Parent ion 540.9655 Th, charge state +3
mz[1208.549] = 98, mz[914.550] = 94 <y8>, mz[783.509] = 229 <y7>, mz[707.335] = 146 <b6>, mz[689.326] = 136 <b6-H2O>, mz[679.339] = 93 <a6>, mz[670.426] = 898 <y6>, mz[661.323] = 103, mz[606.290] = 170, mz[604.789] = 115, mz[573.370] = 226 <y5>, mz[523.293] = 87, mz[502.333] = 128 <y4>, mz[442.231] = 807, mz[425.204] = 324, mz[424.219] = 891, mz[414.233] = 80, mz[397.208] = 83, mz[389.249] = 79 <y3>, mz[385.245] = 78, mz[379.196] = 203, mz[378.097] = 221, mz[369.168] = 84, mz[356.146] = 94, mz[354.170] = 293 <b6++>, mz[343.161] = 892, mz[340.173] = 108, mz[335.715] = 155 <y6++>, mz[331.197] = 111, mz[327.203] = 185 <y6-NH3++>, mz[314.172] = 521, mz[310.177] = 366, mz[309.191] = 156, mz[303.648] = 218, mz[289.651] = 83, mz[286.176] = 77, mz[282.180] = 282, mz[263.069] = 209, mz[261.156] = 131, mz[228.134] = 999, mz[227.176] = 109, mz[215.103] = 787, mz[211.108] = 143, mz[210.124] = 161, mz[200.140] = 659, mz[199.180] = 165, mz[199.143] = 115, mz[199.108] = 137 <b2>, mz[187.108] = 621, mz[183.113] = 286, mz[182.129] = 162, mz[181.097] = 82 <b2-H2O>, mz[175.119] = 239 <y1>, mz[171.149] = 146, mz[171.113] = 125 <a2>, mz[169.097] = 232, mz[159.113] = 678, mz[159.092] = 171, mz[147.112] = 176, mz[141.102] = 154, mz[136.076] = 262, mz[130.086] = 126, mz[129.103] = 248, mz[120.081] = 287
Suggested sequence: TPEELHMLPAITLR
Match confidence: near certain
Formula: C72H121N19O21S
Calculated mass: 1619.8705 Da
Precursor error: +2.6 ppm
Share of listed intensity explained: 20%
Bond coverage: 8 of 13
Source protein: Transmembrane protein (tag-280, Q9U3J2)
Taxon: Caenorhabditis elegans
Neutral mass: 1619.875 Da

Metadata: Organisms in this study: Caenorhabditis elegans and Homo sapiens. The protease here was trypsin. Tandem mass spectra were obtained on Q Exactive HF by means of HCD fragmentation.